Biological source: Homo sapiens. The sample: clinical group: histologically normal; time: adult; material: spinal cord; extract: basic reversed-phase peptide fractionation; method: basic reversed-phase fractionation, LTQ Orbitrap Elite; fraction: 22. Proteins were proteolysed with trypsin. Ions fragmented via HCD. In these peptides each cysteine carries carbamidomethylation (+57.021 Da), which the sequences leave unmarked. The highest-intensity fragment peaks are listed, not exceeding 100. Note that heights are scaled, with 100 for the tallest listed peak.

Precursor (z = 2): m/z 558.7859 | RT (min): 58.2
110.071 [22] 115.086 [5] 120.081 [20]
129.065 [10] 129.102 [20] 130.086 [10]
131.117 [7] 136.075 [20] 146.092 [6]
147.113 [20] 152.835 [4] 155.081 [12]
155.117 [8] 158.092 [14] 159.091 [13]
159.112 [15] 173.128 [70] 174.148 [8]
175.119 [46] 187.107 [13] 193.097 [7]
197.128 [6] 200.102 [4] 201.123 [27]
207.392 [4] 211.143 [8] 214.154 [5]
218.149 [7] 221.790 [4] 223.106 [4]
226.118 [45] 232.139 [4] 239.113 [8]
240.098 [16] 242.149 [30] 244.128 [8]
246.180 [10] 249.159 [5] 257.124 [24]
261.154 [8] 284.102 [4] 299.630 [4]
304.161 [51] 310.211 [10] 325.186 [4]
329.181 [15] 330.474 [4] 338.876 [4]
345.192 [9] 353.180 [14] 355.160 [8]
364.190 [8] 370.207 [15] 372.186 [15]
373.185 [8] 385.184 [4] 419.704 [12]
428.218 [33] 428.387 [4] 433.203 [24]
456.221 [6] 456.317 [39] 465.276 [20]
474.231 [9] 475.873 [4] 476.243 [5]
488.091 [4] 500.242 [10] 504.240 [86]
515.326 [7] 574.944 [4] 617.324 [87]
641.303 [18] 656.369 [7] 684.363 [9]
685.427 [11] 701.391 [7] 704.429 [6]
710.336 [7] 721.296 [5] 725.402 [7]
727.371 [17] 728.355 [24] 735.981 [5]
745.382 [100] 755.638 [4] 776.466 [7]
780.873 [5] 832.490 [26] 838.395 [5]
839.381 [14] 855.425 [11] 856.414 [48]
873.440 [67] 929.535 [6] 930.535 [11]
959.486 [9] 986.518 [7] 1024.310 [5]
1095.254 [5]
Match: [Carbamyl]-SLQQLAEER (confidence 0.99)
Modifications: carbamylation on the N-terminus | Formula: C45H77N15O18 | Calculated monoisotopic mass: 1115.5571 Da | Organism: Homo sapiens | Measured neutral mass: 1115.557 Da | Order taken from the database: none
Labelled peaks:
* 175.119 = y1
* 304.161 = y2
* 433.203 = y3
* 504.240 = y4
* 617.324 = y5
* 745.382 = y6
* 873.440 = y7
* 986.518 = y8
* 244.128 = b2
* 372.186 = b3
* 500.242 = b4
* 684.363 = b6
* 158.092 = y1-NH3
* 727.371 = y6-H2O
* 728.355 = y6-NH3
* 364.190 = y6-H2O++
* 855.425 = y7-H2O
* 856.414 = y7-NH3
* 428.218 = y7-H2O++
* 226.118 = b2-H2O
* 355.160 = b3-NH3
* 656.369 = a6
* 214.154 = internal-LQ-CO
* 242.149 = internal-LQ
* 257.124 = internal-QQ
* 370.207 = internal-LQQ